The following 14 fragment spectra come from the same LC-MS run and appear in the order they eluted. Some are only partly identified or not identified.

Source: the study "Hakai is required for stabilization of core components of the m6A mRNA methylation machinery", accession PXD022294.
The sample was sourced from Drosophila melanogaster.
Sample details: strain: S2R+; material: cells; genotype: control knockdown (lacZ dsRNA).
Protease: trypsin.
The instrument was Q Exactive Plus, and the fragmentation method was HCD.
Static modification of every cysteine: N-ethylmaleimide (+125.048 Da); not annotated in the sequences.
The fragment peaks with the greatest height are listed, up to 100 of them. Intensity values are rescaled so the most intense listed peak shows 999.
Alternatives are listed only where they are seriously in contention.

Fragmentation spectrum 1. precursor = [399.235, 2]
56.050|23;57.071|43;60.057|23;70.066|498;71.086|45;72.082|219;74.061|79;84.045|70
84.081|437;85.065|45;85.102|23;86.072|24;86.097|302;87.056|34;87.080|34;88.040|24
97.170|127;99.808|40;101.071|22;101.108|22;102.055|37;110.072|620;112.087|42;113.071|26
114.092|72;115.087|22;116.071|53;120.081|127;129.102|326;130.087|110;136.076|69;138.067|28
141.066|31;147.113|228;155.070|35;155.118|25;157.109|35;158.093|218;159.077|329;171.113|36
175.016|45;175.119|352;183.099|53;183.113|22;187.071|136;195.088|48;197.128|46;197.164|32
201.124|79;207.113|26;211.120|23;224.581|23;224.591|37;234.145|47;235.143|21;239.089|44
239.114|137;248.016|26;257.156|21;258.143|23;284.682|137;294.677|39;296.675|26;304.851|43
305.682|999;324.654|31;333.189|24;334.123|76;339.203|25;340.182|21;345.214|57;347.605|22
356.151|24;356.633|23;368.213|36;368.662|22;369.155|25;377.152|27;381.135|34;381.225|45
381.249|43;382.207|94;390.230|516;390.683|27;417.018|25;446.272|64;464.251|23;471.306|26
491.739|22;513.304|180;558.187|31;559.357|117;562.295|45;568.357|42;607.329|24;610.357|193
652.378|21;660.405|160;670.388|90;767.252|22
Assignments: 175.119 = y1, 446.272 = y4, 559.357 = y5, 660.405 = y6, 239.114 = b2, 157.109 = y1-H2O, 158.093 = y1-NH3, 211.120 = a2, 390.230 = precursor-H2O++, 72.082 = imm(V), 74.061 = imm(T), 86.097 = imm(L/I), 110.072 = imm(H), 112.087 = imm(R-NH3)
Proposed peptides: {"HTITAVR": "about even, 50%"}

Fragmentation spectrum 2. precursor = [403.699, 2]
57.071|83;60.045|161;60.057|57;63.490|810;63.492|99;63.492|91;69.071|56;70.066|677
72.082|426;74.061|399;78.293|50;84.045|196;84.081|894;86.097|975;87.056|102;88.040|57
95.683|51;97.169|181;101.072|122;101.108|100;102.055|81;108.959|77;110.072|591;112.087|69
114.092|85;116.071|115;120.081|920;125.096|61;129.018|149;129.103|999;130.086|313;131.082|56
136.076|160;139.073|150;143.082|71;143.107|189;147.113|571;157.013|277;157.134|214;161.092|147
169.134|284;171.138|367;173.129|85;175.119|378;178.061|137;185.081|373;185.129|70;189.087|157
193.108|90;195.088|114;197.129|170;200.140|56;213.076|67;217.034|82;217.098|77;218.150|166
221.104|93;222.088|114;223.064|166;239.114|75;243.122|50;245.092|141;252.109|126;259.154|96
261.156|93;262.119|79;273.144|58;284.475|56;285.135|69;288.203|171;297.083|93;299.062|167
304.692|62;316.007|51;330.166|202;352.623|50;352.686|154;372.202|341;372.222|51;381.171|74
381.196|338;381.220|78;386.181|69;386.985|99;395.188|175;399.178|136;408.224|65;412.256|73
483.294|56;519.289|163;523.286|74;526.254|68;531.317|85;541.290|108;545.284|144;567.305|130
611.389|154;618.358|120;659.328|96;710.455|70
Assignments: -
Proposed peptides: no peptide assigned

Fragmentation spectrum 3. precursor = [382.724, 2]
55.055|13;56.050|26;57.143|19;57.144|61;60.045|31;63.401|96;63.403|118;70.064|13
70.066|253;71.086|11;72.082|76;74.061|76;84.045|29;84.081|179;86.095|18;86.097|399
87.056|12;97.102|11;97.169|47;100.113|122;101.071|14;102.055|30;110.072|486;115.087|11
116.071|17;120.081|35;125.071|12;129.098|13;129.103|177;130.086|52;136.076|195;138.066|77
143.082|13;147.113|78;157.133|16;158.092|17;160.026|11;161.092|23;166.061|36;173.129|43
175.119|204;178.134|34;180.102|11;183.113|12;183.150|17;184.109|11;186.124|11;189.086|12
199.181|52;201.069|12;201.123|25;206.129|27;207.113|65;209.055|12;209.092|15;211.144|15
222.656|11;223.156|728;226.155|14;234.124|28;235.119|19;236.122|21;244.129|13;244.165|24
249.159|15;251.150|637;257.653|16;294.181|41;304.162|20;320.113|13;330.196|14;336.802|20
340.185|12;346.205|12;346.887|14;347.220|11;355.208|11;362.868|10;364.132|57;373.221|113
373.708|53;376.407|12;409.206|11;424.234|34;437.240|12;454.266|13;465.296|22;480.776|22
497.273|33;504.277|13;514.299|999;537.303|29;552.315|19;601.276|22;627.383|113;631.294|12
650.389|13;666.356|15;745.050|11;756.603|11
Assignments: -
Proposed peptides: unidentified

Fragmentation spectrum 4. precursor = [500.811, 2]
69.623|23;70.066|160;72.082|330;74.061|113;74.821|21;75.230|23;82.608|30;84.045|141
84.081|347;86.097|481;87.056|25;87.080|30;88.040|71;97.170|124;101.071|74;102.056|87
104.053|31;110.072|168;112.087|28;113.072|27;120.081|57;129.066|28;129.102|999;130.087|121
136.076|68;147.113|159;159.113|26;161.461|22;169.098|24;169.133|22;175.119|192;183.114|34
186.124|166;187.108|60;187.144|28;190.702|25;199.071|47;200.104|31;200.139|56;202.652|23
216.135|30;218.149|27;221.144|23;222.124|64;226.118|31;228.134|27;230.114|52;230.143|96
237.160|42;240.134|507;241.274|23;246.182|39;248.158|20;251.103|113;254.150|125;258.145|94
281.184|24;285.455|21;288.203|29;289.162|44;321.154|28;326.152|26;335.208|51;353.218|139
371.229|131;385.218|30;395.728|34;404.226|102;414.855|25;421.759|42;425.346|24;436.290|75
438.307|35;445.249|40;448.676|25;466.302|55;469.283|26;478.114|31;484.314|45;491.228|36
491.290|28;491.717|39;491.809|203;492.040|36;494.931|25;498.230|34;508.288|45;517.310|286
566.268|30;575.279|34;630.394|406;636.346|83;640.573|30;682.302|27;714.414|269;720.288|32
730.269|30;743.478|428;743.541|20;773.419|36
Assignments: 175.119 = y1, 404.226 = y3, 517.310 = y4, 630.394 = y5, 743.478 = y6, 436.290 = y7++, 258.145 = b2, 371.229 = b3, 484.314 = b4, 240.134 = b2-H2O, 353.218 = b3-H2O, 466.302 = b4-H2O, 102.056 = a1, 491.809 = precursor-H2O++, 74.061 = imm(T), 84.045 = imm(E-H2O), 84.081 = imm(K-NH3), 86.097 = imm(L/I), 101.071 = imm(Q), 112.087 = imm(R-NH3)
Proposed peptides: {"EKIIIQTR": "highly likely, 90%"}
Bonds covered: 6 of 7; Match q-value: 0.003

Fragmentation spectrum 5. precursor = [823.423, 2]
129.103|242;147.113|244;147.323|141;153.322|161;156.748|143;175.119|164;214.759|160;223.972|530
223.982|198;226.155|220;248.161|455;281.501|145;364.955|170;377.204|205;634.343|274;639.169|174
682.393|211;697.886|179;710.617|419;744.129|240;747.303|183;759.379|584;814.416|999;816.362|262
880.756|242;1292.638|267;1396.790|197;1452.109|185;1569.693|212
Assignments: 147.113 = y1, 248.161 = y2, 377.204 = y3, 634.343 = y6, 1292.638 = y13, 759.379 = y15++, 226.155 = b2, 129.103 = y1-H2O, 814.416 = precursor-H2O++
Proposed peptides: {"KPQSADTNGIASVETK": "highly likely, 90%"}
Bonds covered: 7 of 15; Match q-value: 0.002

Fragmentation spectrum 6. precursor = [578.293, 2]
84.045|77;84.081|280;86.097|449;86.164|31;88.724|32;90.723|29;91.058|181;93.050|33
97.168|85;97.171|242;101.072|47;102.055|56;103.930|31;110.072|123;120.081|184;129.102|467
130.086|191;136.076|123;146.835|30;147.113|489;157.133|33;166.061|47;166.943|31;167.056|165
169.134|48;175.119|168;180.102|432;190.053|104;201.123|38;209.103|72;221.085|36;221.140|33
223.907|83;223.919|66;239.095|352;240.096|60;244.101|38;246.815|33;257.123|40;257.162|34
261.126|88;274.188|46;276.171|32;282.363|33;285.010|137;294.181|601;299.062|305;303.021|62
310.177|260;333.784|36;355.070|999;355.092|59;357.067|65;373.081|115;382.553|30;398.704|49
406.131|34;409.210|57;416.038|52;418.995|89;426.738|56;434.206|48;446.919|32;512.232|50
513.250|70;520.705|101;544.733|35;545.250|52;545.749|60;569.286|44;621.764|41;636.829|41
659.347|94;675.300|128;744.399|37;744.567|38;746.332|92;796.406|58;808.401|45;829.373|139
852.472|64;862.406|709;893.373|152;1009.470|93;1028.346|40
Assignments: -
Proposed peptides: unassigned

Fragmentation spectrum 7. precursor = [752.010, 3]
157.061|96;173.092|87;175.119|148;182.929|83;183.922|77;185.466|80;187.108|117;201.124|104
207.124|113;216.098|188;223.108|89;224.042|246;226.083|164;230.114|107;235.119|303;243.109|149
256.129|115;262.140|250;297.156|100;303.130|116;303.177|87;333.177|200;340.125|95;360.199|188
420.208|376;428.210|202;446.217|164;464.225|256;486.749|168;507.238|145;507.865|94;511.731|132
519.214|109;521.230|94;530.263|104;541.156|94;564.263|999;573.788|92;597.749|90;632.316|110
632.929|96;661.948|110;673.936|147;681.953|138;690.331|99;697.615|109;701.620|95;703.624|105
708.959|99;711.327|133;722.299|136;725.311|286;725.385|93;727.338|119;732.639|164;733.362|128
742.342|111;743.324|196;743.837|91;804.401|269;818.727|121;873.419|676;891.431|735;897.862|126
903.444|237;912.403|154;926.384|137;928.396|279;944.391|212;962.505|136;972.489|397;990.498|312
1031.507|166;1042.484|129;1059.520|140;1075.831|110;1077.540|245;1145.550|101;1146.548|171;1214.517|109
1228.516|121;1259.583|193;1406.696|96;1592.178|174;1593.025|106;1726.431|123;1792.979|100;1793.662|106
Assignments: -
Proposed peptides: no peptide assigned

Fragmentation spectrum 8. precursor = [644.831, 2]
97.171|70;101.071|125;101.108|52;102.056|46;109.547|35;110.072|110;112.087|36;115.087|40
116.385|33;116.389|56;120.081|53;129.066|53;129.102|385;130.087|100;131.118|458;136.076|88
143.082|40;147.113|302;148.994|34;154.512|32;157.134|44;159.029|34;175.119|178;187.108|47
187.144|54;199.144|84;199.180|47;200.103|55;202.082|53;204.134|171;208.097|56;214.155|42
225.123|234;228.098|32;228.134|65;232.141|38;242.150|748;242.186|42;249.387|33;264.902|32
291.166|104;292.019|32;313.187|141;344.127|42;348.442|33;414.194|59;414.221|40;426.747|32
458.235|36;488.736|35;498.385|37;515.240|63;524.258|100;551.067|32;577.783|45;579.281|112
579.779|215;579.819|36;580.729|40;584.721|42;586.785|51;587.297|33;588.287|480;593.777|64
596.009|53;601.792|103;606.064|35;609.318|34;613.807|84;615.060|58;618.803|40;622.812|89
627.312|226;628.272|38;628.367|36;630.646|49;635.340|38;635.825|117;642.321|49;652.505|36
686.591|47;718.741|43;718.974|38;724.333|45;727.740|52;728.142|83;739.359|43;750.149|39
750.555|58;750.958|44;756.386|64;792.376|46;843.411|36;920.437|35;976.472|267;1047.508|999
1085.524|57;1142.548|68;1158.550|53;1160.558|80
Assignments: -
Proposed peptides: not identified

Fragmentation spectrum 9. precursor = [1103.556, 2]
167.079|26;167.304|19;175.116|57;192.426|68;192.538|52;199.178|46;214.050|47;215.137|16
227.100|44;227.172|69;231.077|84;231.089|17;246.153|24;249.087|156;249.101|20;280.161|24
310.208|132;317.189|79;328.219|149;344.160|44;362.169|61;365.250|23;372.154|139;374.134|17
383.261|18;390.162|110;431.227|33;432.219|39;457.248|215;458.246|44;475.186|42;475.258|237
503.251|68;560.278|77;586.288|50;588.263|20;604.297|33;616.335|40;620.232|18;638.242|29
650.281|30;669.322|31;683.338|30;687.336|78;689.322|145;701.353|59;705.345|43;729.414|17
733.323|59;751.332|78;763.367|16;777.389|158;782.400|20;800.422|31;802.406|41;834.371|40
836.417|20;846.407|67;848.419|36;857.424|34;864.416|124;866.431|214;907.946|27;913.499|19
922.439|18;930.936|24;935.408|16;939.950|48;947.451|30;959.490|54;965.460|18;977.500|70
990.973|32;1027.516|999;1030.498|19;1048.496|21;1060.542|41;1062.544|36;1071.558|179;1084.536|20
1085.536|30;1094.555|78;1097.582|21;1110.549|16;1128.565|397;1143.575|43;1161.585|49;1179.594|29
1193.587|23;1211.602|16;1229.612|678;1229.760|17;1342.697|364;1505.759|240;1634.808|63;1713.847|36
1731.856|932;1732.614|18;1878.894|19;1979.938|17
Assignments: -
Proposed peptides: no confident match

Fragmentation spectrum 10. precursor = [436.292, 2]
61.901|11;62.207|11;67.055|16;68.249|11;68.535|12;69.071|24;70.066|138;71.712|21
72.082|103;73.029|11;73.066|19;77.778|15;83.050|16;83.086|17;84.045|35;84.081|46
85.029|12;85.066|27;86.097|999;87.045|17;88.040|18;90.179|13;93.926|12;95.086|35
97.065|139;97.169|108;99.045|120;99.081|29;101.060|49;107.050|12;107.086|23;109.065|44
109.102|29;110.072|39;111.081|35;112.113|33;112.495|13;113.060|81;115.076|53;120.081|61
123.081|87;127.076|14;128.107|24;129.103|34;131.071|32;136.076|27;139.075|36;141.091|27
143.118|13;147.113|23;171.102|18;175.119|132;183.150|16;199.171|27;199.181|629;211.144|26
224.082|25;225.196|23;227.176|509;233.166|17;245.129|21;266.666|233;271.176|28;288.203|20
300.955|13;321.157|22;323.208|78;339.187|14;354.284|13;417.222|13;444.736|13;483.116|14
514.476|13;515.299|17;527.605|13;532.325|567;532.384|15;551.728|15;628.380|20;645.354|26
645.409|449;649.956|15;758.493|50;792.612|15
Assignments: 175.119 = y1, 288.203 = y2, 532.325 = y4, 266.666 = y4++, 645.409 = y5, 323.208 = y5++, 758.493 = y6, 227.176 = b2, 271.176 = y2-NH3, 515.299 = y4-NH3, 628.380 = y5-NH3, 199.181 = a2, 183.150 = int(LP-CO), 211.144 = int(LP), 245.129 = int(PF), 70.066 = imm(P), 86.097 = imm(L/I), 120.081 = imm(F)
Proposed peptides: {"ILLPFLR": "less likely, 35%", "LILPFLR": "less likely, 25%"}
The I/L forms fit the peaks equally well.

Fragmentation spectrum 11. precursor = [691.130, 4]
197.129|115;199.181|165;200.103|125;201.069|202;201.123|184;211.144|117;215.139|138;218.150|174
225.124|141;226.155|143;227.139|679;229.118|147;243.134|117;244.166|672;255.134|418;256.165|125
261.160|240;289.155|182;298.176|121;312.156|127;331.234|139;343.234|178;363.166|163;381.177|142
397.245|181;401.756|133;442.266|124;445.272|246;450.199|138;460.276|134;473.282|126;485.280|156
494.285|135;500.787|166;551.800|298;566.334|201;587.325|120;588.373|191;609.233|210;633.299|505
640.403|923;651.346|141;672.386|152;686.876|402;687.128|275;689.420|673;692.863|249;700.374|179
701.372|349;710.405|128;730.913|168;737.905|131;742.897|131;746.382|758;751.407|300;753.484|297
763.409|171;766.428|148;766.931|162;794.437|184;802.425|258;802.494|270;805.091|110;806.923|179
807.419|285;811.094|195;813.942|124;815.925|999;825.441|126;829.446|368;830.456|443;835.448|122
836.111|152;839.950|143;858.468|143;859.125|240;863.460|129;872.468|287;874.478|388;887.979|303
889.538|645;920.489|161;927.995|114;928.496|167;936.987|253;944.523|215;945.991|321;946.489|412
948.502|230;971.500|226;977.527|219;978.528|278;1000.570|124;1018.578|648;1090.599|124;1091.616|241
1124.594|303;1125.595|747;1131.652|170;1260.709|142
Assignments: -
Proposed peptides: unknown

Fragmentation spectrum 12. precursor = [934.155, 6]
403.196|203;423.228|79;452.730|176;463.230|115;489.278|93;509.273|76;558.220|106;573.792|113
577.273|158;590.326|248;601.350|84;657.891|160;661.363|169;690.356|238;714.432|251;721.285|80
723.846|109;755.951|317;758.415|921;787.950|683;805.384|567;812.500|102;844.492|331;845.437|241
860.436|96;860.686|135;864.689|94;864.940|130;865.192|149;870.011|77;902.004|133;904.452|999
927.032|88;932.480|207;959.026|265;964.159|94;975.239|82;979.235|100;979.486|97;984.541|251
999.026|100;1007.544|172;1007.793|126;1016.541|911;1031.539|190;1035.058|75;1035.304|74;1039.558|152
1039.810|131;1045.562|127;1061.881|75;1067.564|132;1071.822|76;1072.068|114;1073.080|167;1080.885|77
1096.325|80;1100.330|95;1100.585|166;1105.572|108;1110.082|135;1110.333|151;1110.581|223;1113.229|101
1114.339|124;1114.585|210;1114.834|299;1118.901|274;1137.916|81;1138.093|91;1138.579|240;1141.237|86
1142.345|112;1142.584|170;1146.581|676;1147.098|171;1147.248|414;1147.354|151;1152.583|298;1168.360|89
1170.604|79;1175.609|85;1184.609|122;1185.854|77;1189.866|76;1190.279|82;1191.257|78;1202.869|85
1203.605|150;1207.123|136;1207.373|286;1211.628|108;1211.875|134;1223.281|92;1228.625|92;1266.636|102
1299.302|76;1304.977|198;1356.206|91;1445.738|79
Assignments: -
Proposed peptides: none found

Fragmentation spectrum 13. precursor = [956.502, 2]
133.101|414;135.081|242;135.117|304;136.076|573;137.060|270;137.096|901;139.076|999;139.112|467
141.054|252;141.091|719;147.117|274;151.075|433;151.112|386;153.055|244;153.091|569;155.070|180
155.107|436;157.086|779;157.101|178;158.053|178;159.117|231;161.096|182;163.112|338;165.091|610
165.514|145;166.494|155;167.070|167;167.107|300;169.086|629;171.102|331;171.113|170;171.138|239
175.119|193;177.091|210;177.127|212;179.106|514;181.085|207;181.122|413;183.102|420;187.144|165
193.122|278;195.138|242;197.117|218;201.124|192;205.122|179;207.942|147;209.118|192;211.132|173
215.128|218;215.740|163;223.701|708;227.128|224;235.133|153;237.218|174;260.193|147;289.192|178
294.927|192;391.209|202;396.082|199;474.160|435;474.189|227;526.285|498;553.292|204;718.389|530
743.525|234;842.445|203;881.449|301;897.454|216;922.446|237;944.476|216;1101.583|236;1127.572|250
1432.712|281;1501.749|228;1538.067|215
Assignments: -
Proposed peptides: not identified

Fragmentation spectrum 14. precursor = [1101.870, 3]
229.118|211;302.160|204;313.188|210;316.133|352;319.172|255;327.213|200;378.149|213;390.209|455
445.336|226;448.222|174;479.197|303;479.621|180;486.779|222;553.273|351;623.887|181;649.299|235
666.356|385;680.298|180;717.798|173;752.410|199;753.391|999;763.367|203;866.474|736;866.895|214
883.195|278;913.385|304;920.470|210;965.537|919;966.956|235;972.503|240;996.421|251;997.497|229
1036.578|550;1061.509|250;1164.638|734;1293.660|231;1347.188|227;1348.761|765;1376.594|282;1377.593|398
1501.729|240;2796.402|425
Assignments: -
Proposed peptides: unknown